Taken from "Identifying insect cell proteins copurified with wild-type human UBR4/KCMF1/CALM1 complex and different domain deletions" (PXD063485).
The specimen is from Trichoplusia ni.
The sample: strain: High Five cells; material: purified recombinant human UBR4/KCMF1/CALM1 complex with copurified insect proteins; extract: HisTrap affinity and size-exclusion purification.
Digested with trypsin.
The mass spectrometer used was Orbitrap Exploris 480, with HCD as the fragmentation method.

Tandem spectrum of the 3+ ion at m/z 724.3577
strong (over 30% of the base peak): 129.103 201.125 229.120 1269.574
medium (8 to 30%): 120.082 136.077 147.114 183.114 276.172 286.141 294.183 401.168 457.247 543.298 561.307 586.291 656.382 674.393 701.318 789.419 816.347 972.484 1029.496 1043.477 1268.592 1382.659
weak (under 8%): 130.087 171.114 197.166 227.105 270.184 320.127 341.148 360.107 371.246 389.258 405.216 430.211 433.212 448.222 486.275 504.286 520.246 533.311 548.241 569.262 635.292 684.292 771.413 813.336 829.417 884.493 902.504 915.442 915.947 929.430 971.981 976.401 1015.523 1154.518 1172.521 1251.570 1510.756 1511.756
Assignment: IDLGDFKLPENLN(deam)DEYFK
Certainty: confident, 99%
Mass error: +2.0 ppm
Cleavages seen: 16 of 17
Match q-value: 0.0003
From protein: Large ribosomal subunit protein eL6 (LOC113503104, A0A7E5WJ27)
Protein positions: 178-195
Species: Trichoplusia ni
Residues whose order the peaks leave open: G4-D5
Annotation: 147.114: y(1), 294.183: y(2), 457.247: y(3), 586.291: y(4), 701.318: y(5), 816.347: y(6), 929.430: y(7), 1043.477: y(8), 1172.521: y(9), 1269.574: y(10), 635.292: y(10)²⁺, 1382.659: y(11), 1510.756: y(12), 829.417: y(13)²⁺, 915.442: y(15)²⁺, 971.981: y(16)²⁺, 1029.496: y(17)²⁺, 229.120: b(2), 789.419: b(7), 902.504: b(8), 129.103: y(1)-H2O, 130.087: y(1)-NH3, 276.172: y(2)-H2O, 569.262: y(4)-NH3, 684.292: y(5)-NH3, 1154.518: y(9)-H2O, 1251.570: y(10)-H2O, 771.413: b(7)-H2O, 884.493: b(8)-H2O, 201.125: a(2), 171.114: LG internal, 227.105: PE internal, 286.141: DLG internal, 320.127: GDF internal, 341.148: PEN internal, 360.107: N(deam)DE internal, 389.258: FKL internal, 401.168: DLGD internal, 433.212: LGDF internal, 448.222: GDFK internal, 504.286: DFKL internal, 120.082: imm F, 136.077: imm Y, 915.947: y(15)²⁺ iso1, 972.484: y(16)²⁺ iso1, 1511.756: y(12) iso1